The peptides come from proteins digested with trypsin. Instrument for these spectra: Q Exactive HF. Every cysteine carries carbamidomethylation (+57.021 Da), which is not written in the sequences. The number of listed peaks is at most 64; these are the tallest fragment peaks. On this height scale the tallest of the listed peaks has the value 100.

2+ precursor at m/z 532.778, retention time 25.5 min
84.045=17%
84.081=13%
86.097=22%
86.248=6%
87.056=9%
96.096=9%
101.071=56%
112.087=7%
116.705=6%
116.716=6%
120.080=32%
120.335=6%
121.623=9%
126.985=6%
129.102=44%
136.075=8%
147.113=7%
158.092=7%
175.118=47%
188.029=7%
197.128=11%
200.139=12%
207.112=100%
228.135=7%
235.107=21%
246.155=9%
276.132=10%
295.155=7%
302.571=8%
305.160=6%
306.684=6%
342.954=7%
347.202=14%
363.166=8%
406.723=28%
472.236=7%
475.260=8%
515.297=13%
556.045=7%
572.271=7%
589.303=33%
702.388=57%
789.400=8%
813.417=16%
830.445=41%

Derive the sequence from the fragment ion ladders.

The uncharged mass of the precursor at m/z 532.778 (2+) is 1063.541 Da.

y series, read from the C-terminus, beginning at water plus a proton (19.018):
y1 175.118: +156.100 = R
y2 246.155: +71.037 = A
y3 347.202: +101.047 = T
y4 475.260: +128.058 = Q
y5 589.303: +114.043 = N
y6 702.388: +113.085 = L/I
y7 830.445: +128.057 = Q
From the last y ion up to MH+: 234.10 = a gap that may be A + Y, or F + S, or H + P (this step gives no order)

b series read N-terminus first; origin at a proton (1.007):
b2 235.107: +234.100 = a gap that may be A + Y, or F + S, or H + P (this step gives no order)
b3 363.166: +128.059 = Q

So far the sequence reads {234.100}QLNQTAR, with masses in place of the unread parts. L is written for L/I.

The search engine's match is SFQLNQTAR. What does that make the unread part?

Gap 234.100 -> SF (234.100)
Calculated mass 1063.541 Da; observed 1063.541 Da.

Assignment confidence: secure, 99%
Identified fragments:
immonium Q-NH3	84.05
immonium L/I	86.10
immonium N	87.06
immonium Q	101.07
immonium R-NH3	112.09
immonium F	120.08
y1-NH3	158.09
y1	175.12
int. LN-CO	200.14
a2	207.11
int. LN	228.14
b2	235.11
y2	246.16
int. FQ	276.13
y5++	295.16
y3	347.20
b3	363.17
y7-H2O++	406.72
y4	475.26
y5-NH3	572.27
y5	589.30
y6	702.39
y7-NH3	813.42
y7	830.45